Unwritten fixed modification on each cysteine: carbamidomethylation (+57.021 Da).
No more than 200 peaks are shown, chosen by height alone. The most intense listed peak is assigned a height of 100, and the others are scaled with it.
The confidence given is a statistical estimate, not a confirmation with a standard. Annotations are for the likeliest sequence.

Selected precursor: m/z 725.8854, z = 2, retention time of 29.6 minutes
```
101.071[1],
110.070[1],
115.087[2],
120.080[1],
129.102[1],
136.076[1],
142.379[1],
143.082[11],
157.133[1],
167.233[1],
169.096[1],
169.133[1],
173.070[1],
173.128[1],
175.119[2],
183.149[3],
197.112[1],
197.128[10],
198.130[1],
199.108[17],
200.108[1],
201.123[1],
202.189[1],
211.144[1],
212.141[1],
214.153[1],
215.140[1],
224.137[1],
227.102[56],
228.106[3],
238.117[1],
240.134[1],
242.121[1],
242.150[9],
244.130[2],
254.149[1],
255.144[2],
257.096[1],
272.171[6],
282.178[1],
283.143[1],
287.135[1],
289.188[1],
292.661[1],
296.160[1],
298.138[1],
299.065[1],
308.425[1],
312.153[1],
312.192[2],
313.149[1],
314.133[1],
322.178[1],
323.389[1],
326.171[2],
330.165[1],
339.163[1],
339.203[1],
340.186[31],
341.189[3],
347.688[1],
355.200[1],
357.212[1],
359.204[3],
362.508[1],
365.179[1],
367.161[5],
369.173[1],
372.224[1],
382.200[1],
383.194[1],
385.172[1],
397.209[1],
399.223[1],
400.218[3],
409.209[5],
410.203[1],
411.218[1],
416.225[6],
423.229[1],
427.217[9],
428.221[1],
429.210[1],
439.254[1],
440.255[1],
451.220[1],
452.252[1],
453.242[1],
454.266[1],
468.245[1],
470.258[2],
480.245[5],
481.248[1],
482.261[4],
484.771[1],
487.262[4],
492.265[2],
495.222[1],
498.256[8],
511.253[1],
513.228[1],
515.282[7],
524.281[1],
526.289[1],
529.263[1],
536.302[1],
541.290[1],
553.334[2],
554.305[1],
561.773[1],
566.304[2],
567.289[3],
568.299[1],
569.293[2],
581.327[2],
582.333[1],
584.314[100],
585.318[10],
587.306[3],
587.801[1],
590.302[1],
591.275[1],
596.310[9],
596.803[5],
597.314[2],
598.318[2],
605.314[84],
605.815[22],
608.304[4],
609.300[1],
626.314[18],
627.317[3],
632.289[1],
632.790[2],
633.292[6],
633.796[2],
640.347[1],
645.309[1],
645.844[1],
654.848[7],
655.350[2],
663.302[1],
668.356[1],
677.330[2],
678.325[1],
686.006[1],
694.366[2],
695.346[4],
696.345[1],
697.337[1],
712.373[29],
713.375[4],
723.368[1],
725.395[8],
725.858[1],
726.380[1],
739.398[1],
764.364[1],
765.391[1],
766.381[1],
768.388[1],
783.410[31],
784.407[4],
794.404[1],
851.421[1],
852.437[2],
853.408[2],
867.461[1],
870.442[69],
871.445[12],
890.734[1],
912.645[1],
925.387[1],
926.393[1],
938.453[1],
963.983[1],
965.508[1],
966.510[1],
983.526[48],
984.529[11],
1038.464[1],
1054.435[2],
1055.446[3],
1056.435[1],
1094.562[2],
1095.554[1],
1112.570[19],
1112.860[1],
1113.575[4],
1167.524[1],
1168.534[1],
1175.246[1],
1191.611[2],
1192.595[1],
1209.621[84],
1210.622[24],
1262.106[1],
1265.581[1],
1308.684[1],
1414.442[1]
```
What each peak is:
- y1 +R, 175.12
- y2 +P, 272.17
- y3 +S, 359.20
- y4 +G, 416.23
- y5 +A, 487.26
- y6 +P, 584.31
- y7 +Q, 712.37
- y8 +A, 783.41
- y9 +S, 870.44
- y10 +L, 983.53
- y10++, 492.27
- y11 +E, 1112.57
- y12 +P, 1209.62
- y12++, 605.31
- y13 +V, 1308.68
- y13++, 654.85
- b2 +AA, 143.08
- b3 +V, 242.15
- b4 +P, 339.20
- b5 +E, 468.25
- b6 +L, 581.33
- b7 +S, 668.36
- b8 +A, 739.40
- b9 +Q, 867.46
- y2-NH3, 255.14
- y6-H2O, 566.30
- y6-NH3, 567.29
- y7-H2O, 694.37
- y7-NH3, 695.35
- y7-H2O++, 347.69
- y8-NH3, 766.38
- y9-H2O, 852.44
- y9-NH3, 853.41
- y10-H2O, 965.51
- y11-H2O, 1094.56
- y12-H2O, 1191.61
- y12-NH3, 1192.60
- y12-H2O++, 596.31
- y12-NH3++, 596.80
- y13-H2O++, 645.84
- b3-H2O, 224.14
- a2, 115.09
- a3, 214.15
- a6, 553.33
- PA internal, 169.10
- VP-CO internal, 169.13
- LS-CO internal, 173.13
- VP internal, 197.13
- PE-CO internal, 199.11
- LS internal, 201.12
- PE internal, 227.10
- SAQ internal, 287.14
- ELS-H2O internal, 312.15
- PAGS internal, 313.15
- PEL-H2O internal, 322.18
- VPE internal, 326.17
- ELS internal, 330.17
- PEL internal, 340.19
- AVPE internal, 397.21
- LSAQ internal, 400.22
- PAGSP internal, 410.20
- PELS internal, 427.22
- VPEL internal, 439.25
- PELSA internal, 498.26
- PELSAQ internal, 626.31
- imm. Q, 101.07
- VP internal M+1, 198.13
- PE internal M+1, 228.11
- PEL internal M+1, 341.19
- PELS internal M+1, 428.22
- VPEL internal M+1, 440.26
- b6 M+1, 582.33
- y6 M+1, 585.32
- y12++ M+1, 605.82
- PELSAQ internal M+1, 627.32
- y13++ M+1, 655.35
- y7-NH3 M+1, 696.35
- y7 M+1, 713.38
- y8 M+1, 784.41
- y9 M+1, 871.45
- y10-H2O M+1, 966.51
- y10 M+1, 984.53
- y11 M+1, 1113.58
- y12 M+1, 1210.62
Top candidate: AAVPELSAQPAGSPR - 99%
Calculated monoisotopic mass: 1449.7576 Da
Backbone bonds with an ion: 13 of 14
Precursor neutral mass: 1449.756 Da
Residues whose order the peaks leave open: none

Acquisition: Sample details: run type: standard. Tandem mass spectra were obtained by HCD. Origin: chemical peptide synthesis.